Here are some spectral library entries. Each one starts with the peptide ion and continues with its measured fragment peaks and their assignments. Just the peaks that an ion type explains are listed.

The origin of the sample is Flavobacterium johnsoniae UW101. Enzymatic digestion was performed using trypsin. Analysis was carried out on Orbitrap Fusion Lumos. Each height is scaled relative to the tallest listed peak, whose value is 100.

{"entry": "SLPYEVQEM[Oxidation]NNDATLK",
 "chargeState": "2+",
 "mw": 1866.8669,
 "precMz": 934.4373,
 "msms": [[1570.695,6,"y13"],[1506.693,7,"y13-CH4SO"],[1407.632,15,"y12"],[1390.613,5,"y12-NH3"],[1343.631,18,"y12-CH4SO"],[1278.590,26,"y11"],[1214.592,26,"y11-CH4SO"],[1179.524,28,"y10"],[1162.499,19,"y10-NH3"],[1161.512,7,"y10-H2O"],[1115.525,24,"y10-CH4SO"],[1051.465,29,"y9"],[987.468,23,"y9-CH4SO"],[922.424,18,"y8"],[858.426,17,"y8-CH4SO"],[834.378,11,"y14^2"],[775.391,16,"y7"],[661.349,11,"y6"],[617.290,11,"PYEVQ internal"],[572.269,5,"b5-H2O"],[547.306,9,"y5"],[489.233,26,"PYEV internal"],[461.238,13,"b4"],[432.280,16,"y4"],[392.180,5,"YEV internal"],[390.165,100,"PYE internal"],[361.243,15,"y3"],[298.175,5,"b3"],[260.196,10,"y2"],[201.123,9,"b2"],[173.128,28,"a2"]]}
Match confidence: 99%

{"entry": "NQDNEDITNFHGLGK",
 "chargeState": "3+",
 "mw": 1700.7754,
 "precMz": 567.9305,
 "msms": [[1102.563,29,"y10 iso1"],[1101.568,29,"y10"],[986.543,15,"y9"],[873.456,100,"y8"],[772.408,45,"y7"],[658.366,26,"y6"],[551.289,14,"y10^2"],[511.299,41,"y5"],[493.775,27,"y9^2"],[474.147,14,"DNED internal"],[437.232,37,"y8^2"],[386.709,15,"y7^2"],[374.239,50,"y4"],[359.120,18,"DNE internal"],[341.108,26,"b3-NH3"],[243.108,30,"b2"],[230.076,25,"DN internal"],[229.118,12,"DI internal"],[226.081,29,"b2-NH3"],[215.137,17,"IT internal"],[204.134,38,"y2"],[201.123,15,"DI-CO internal"],[147.112,19,"y1"]]}
Match confidence: 99%

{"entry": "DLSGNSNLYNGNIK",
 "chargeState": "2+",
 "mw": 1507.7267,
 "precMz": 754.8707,
 "msms": [[1280.621,16,"y12"],[1263.597,12,"y12-NH3"],[1193.587,16,"y11"],[1176.565,11,"y11-NH3"],[1136.565,10,"y10"],[1022.524,27,"y9"],[935.494,22,"y8"],[918.471,6,"y8-NH3"],[821.451,23,"y7"],[708.368,61,"y6"],[691.341,6,"y6-NH3"],[545.304,34,"y5"],[528.279,7,"y5-NH3"],[431.262,17,"y4"],[355.161,6,"b4-H2O"],[298.140,8,"b3-H2O"],[286.115,12,"NGN internal"],[260.197,6,"y2"],[259.104,8,"SGN internal"],[258.145,6,"LSG internal"],[229.118,32,"b2"],[201.123,100,"a2"],[147.113,13,"y1"],[136.076,9,"imm. Y"],[130.086,7,"y1-NH3"],[129.102,9,"y1-H2O"]]}
Match confidence: 99%